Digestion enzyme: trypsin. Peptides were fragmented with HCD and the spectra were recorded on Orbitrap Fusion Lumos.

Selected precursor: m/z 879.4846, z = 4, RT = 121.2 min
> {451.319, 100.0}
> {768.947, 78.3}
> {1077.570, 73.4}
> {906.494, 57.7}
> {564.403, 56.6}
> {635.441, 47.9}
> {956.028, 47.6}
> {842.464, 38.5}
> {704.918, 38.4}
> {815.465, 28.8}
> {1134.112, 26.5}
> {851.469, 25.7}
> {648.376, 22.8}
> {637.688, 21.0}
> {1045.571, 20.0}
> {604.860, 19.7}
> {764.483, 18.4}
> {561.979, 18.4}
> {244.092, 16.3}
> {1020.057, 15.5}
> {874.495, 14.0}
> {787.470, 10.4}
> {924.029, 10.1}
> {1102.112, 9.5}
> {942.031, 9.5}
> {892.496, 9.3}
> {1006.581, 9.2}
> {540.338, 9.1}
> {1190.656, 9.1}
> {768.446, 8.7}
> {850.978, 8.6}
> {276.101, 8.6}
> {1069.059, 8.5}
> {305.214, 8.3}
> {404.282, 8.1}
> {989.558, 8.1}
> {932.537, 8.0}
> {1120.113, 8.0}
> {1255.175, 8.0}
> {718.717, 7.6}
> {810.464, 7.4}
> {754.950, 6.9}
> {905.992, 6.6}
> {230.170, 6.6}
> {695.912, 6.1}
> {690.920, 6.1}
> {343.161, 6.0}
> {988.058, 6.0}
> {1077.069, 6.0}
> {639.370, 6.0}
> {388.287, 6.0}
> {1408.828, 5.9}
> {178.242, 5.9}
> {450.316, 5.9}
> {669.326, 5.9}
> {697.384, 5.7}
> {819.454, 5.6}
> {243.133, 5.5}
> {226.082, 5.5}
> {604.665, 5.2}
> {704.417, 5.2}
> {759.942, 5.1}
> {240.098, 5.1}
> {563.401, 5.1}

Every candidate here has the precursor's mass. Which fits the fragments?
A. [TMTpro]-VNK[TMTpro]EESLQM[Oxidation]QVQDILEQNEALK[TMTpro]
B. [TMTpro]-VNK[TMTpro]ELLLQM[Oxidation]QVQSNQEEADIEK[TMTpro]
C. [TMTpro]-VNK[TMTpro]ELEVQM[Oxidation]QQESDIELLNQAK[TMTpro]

Answer: A
Ion types: b and y; matched: 20 for A, 3 for B and 3 for C.

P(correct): 99%
Fragment assignments: y1 451.319; b8++ 768.947; b13++ 1077.570; b10++ 906.494; y2 564.403; y3 635.441; b11++ 956.028; b9++ 842.464; b7++ 704.918; b14++ 1134.112; b6++ 648.376; b5++ 604.860; y4 764.483; int QD 244.092; b12++ 1020.057; y6 1006.581; b4++ 540.338; b15++ 1190.656; int QM[Oxidation] 276.101; b13-NH3++ 1069.059; whole tag 305.214; b1 404.282; y6-NH3 989.558; b16++ 1255.175; b7-H2O++ 695.912; int VQD 343.161; b6-H2O++ 639.370; b7 1408.828; int LE 243.133; b8-H2O++ 759.942